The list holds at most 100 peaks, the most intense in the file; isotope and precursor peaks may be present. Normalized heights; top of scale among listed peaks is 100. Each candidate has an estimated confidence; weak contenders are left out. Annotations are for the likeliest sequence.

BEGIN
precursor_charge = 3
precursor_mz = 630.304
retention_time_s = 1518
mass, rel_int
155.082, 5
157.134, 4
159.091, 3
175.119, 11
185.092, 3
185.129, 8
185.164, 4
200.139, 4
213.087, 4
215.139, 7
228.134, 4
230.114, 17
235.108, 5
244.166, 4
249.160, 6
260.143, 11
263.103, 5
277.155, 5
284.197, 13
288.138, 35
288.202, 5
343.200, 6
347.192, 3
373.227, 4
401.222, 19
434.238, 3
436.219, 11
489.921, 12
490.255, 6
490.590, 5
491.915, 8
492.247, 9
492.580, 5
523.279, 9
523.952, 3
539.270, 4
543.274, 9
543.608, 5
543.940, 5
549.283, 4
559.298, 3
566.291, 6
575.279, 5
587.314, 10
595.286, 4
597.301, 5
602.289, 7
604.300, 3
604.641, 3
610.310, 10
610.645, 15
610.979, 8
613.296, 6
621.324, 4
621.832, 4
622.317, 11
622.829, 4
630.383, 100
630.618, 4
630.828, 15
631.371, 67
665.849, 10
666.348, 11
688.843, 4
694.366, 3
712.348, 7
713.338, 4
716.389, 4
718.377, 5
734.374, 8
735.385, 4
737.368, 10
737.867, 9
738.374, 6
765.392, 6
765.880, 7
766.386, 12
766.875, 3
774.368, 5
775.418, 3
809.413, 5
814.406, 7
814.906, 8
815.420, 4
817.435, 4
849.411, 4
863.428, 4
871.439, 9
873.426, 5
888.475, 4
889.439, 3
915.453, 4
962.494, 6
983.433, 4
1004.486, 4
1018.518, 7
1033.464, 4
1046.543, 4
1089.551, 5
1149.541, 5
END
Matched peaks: 175.119 -> y(1), 549.283 -> y(5), 712.348 -> y(6), 849.411 -> y(7), 1149.541 -> y(11), 575.279 -> y(11)^2, 688.843 -> y(14)^2, 737.368 -> y(15)^2, 765.880 -> y(16)^2, 814.406 -> y(17)^2, 543.274 -> y(17)^3, 543.608 -> y(17)^3 M+1, 543.940 -> y(17)^3 M+2, 737.867 -> y(15)^2 M+1, 738.374 -> y(15)^2 M+2, 766.386 -> y(16)^2 M+1, 814.906 -> y(17)^2 M+1
Hits:
- SSSPGPGGLGGSVHYATMAR	0.90
Formula: C79H125N25O27S; Monoisotopic mass: 1887.8897 Da; Taxon: Homo sapiens; Cleavage: one end was not made by the enzyme; Order not shown by the fragments: G7-L9, G10-V13, A16-A19

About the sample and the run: organism=Homo sapiens. Experimental condition: strain: HEK-293T; material: cells; genotype: Flag-CDK4 overexpression; treatment: anti-Flag immunoprecipitation; time: 48 h after transfection; extract: Flag M2-agarose pull-down, SDS-PAGE. For digestion, trypsin was used. The mass spectrometer used was Orbitrap Fusion Lumos, with HCD as the fragmentation method.